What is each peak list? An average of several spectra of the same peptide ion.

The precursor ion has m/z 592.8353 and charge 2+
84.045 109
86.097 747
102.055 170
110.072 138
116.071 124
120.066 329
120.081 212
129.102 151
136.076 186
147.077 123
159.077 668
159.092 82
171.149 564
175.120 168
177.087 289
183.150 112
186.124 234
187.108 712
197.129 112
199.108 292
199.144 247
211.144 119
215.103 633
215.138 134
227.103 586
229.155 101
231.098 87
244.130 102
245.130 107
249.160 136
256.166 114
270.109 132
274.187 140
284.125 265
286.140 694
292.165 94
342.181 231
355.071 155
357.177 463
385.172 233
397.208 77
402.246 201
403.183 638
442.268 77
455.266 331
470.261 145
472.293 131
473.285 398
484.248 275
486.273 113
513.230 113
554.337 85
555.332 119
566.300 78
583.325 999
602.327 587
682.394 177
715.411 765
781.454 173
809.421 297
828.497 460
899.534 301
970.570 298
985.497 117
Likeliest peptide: DVAALLEAGVAR (secure, 99%)
Theoretical neutral mass: 1183.6561 Da
Explained intensity: 41%
Backbone bonds with an ion: 8 of 11
Protein: 1-(5-phosphoribosyl)-5-[(5-phosphoribosylamino)methylideneamino] imidazole-4-carboxamide isomerase (hisA, P10371)
Location: 87-98
Species: Escherichia coli
Order not shown by the fragments: D1-V2, G9-A11
Annotated peaks: 175.120 is y1; 402.246 is y4; 473.285 is y5; 602.327 is y6; 715.411 is y7; 828.497 is y8; 899.534 is y9; 970.570 is y10; 215.103 is b2; 286.140 is b3; 357.177 is b4; 470.261 is b5; 187.108 is a2; 442.268 is a5; 256.166 is int AAL; 84.045 is imm. E-18; 86.097 is imm. L/I; 102.055 is imm. E

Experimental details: Derived from Escherichia coli. The fragmentation method was HCD.